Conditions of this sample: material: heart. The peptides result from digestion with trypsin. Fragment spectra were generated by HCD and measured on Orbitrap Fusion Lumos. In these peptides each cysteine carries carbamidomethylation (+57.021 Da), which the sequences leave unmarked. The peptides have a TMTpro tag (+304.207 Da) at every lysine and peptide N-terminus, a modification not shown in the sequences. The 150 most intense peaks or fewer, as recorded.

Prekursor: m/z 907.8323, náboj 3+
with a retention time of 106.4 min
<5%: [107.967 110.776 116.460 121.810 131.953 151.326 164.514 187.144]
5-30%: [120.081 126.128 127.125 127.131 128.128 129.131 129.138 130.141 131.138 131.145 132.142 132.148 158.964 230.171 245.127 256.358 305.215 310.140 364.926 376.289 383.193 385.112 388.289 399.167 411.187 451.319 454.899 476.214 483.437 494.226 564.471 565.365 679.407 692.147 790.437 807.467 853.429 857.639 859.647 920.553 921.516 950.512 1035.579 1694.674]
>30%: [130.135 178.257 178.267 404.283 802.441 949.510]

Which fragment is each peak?
451.319 y1, 565.365 y2, 679.407 y3, 807.467 y4, 920.553 y5, 1035.579 y6, 404.283 b1, 802.441 b4, 949.510 b5, 790.437 y4-17, 376.289 a1, 921.516 a5, 245.127 internal FP, 310.140 internal PPD, 399.167 internal PWD, 411.187 internal PPDT, 120.081 F immonium, 305.215 tag ion, 126.128 tag reporter, 127.125 tag reporter, 127.131 tag reporter, 128.128 tag reporter, 129.131 tag reporter, 129.138 tag reporter, 130.135 tag reporter, 130.141 tag reporter, 131.138 tag reporter, 131.145 tag reporter, 132.142 tag reporter, 132.148 tag reporter, 950.512 b5 isotope

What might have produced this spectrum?
VPWDFPPDTTLLDLQNNK - 0.99

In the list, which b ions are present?
b1, b4 and b5.

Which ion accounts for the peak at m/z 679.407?
The signal at m/z 679.407 is annotated y3: the last 3 residues (NNK), charge 1+.